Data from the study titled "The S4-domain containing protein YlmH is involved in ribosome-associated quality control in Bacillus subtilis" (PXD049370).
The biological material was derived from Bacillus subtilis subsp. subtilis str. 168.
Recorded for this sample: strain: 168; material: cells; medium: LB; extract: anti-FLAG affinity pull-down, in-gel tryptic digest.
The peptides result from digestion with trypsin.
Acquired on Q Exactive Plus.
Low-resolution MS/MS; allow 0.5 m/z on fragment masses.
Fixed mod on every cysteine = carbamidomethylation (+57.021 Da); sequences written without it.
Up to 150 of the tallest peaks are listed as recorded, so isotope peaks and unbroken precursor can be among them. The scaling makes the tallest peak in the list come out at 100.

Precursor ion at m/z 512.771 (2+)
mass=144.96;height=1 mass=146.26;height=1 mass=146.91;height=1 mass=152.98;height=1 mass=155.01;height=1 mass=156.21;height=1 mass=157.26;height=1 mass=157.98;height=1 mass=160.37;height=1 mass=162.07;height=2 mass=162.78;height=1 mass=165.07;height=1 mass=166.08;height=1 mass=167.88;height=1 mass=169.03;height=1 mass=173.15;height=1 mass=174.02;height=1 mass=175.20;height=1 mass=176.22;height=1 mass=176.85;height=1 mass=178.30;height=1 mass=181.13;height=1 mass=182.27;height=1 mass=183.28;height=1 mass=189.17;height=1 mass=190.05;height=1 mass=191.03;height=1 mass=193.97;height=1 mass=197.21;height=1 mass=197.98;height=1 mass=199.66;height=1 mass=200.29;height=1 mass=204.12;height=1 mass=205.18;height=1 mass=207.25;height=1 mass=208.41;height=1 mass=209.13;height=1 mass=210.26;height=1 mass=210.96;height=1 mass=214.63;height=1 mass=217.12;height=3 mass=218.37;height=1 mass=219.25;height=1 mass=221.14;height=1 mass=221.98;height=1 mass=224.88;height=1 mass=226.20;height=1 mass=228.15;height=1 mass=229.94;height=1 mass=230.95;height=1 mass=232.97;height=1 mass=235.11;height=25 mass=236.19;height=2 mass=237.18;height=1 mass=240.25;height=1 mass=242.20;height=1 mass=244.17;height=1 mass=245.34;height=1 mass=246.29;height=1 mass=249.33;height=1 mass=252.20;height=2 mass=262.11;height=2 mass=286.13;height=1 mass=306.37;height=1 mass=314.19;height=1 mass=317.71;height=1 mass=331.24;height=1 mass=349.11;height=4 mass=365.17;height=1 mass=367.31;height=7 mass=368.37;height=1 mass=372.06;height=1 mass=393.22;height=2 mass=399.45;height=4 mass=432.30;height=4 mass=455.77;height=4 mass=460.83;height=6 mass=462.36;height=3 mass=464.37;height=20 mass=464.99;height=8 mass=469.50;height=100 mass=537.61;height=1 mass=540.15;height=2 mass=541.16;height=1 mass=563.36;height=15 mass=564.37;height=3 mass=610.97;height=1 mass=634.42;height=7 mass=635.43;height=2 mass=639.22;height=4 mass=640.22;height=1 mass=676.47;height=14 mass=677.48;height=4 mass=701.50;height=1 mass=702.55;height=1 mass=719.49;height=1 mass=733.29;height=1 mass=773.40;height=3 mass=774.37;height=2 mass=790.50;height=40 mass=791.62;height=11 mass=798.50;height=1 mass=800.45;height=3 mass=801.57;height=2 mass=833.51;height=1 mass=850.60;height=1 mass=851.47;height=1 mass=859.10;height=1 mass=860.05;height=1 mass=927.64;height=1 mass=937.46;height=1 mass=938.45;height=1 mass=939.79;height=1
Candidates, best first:
- PHNLGSIMR 99%
PTMs: none
Chemical formula: C43H73N15O12S
Explained intensity: 43%
Protein: Putative TrmH family tRNA/rRNA methyltransferase YacO (yacO, Q06753)
Species: Bacillus subtilis
Order not fixed by the main ion series: G5-R9
Matched peaks:
217.12 → b2-H2O
235.11 → b2
349.11 → b3
462.36 → b4
464.37 → y8++
563.36 → y5
564.37 → y5 iso1
676.47 → y6
677.48 → y6 iso1
773.40 → y7-NH3
774.37 → y7-NH3 iso1
790.50 → y7
791.62 → y7 iso1